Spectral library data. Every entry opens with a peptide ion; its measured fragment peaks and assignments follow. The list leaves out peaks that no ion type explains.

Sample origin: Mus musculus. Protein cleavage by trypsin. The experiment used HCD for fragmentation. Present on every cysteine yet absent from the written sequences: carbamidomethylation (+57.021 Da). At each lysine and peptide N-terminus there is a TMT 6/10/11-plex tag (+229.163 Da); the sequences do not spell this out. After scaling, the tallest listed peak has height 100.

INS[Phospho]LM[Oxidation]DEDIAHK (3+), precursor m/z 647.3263
102.056 11 Imm-E
110.072 66 Imm-H
181.109 6 AH-CO internal
201.124 7 DI-CO internal
209.104 10 AH internal
217.082 6 DE-CO internal
227.067 2 DE-H2O internal
229.119 2 DI internal
230.171 81 whole tag
245.077 15 DE internal
257.172 70 y2 2+
263.070 9 M[Oxidation]D internal
292.690 18 y3 2+
315.260 15 a1
342.094 4 DED-H2O internal
343.255 19 b1
349.232 4 y4 2+
359.249 2 y1-NH3
360.104 8 DED internal
376.277 100 y1
392.113 2 M[Oxidation]DE internal
429.303 3 a2
457.298 19 b2
462.263 3 y6-H2O 2+
495.323 3 y2-H2O
507.139 3 M[Oxidation]DED internal
513.336 68 y2
526.320 33 b3-H3PO4
584.373 46 y3
639.404 33 b4-H3PO4
697.458 7 y4
786.440 5 b5-H3PO4
812.490 5 y5
901.466 3 b6-H3PO4
1145.539 6 b8-H3PO4
1146.542 7 b8-H3PO4 isotope
1179.521 2 b8-CH4SO
1180.520 3 b8-CH4SO isotope
Confidence: confident

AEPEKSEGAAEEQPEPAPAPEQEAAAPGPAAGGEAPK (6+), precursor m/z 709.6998
101.072 12 Imm-Q
102.056 27 Imm-E
115.051 2 GG internal
141.103 19 PA-CO internal
155.082 20 PG internal
169.098 29 PA internal
173.093 3 AE-CO internal
187.072 2 EG internal
199.109 18 EP-CO internal
201.088 9 AE internal
226.119 11 QP internal
227.103 35 EP internal
230.171 34 whole tag
237.168 25 y2 2+
240.099 9 EQ-H2O internal
240.135 8 APA internal
244.093 3 GGE internal
252.135 10 PGP internal
258.109 8 EQ internal
266.151 7 PAP internal
273.214 2 a1
297.157 5 AAPG internal
315.132 2 AGGE internal
323.172 16 APGP internal
324.156 4 PEP internal
337.188 10 PAPA internal
355.162 19 EQP internal
376.277 30 y1
394.211 12 PGPAA internal
395.193 16 PEPA internal
402.256 2 a2
430.251 17 b2
451.232 2 PGPAAG internal
473.330 100 y2
483.222 2 PAAGGE internal
484.204 7 EEQP internal
507.306 10 b5 2+
513.794 9 y9 2+
544.367 17 y3
555.241 5 PEQEA internal
563.285 9 PEPAPA internal
590.831 17 y11 2+
615.345 17 b7 2+
626.281 2 PEQEAA internal
643.857 17 b8 2+
652.295 7 PAPEQE internal
673.410 5 y4
679.374 37 b9 2+
714.893 25 b10 2+
730.430 6 y5
779.415 40 b11 2+
787.457 21 y6
843.935 27 b12 2+
858.492 8 y7
898.959 3 b13-H2O 2+
907.964 33 b13 2+
1021.010 10 b15 2+
Confidence: confident

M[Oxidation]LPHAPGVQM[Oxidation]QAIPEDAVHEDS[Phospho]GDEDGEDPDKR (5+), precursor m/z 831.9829
101.072 9 Imm-Q
110.072 55 Imm-H
155.082 15 PG internal
175.120 17 y1
199.108 5 PE-CO internal
200.104 5 QA internal
226.119 5 APG internal
227.103 6 PE internal
230.171 26 whole tag
254.151 11 PGV internal
266.693 100 y2 2+
267.109 5 HE internal
276.102 12 QM[Oxidation] internal
342.130 17 PED internal
347.139 6 M[Oxidation]QA internal
362.705 25 b4 2+
364.220 4 y4-NH3 2+
372.733 85 y4 2+
377.206 13 b1
382.137 4 HED internal
382.209 13 PGVQ internal
398.225 9 b5 2+
413.169 15 PEDA internal
426.292 20 b2-CH4SO
430.246 5 y5 2+
462.296 4 a2
475.262 10 b7 2+
490.291 23 b2
515.353 5 y2-NH3
523.279 19 y7 2+
524.795 5 b8 2+
532.379 26 y2
588.826 12 b9 2+
645.313 6 y9 2+
645.815 8 y9 2+ isotope
649.294 5 PEDAVH internal
657.303 4 PGVQM[Oxidation]Q internal
660.405 21 b4-CH4SO
662.337 7 b10 2+
670.604 5 y15 3+
696.408 4 a4
724.404 15 b4
731.338 4 y11 2+
731.443 19 b5-CH4SO
744.460 27 y4
761.892 7 b12 2+
765.847 6 y12-H3PO4 2+
767.446 5 a5
795.441 19 b5
818.429 5 b13 2+
823.360 9 y13-H3PO4 2+
887.882 8 y14-H3PO4 2+
956.418 7 b24 3+
1045.546 8 y7
1212.027 4 y20-H3PO4 2+
1212.531 9 y20-H3PO4 2+ isotope
Confidence: confident

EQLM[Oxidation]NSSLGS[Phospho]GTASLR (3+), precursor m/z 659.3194
101.072 2 Imm-Q
112.088 4 Imm-R-NH3
158.093 7 y1-NH3
173.129 16 SL-CO internal
174.088 4 NS-CO internal
175.119 33 y1
184.072 9 NS-H2O internal
201.124 5 SL internal
202.083 7 NS internal
230.171 14 whole tag
262.086 9 M[Oxidation]N internal
271.177 5 y2-NH3
288.204 6 y2
331.218 6 a1
337.186 5 y7-H3PO4 2+
358.210 6 y3-NH3
359.214 19 b1
365.697 11 y8-H3PO4 2+
375.236 10 y3
429.246 3 y4-NH3
446.273 15 y4
459.278 10 a2
487.273 92 b2
547.322 8 y5
572.362 23 a3
582.347 3 b3-H2O
583.330 4 b3-NH3
600.357 100 b3
604.343 16 y6
673.364 16 y7-H3PO4
683.396 17 b4-CH4SO
730.386 92 y8-H3PO4
747.393 33 b4
797.438 11 b5-CH4SO
843.471 27 y9-H3PO4
861.429 7 b5
884.469 4 b6-CH4SO
930.503 28 y10-H3PO4
971.499 4 b7-CH4SO
1007.506 3 a7
1035.497 5 b7
Confidence: confident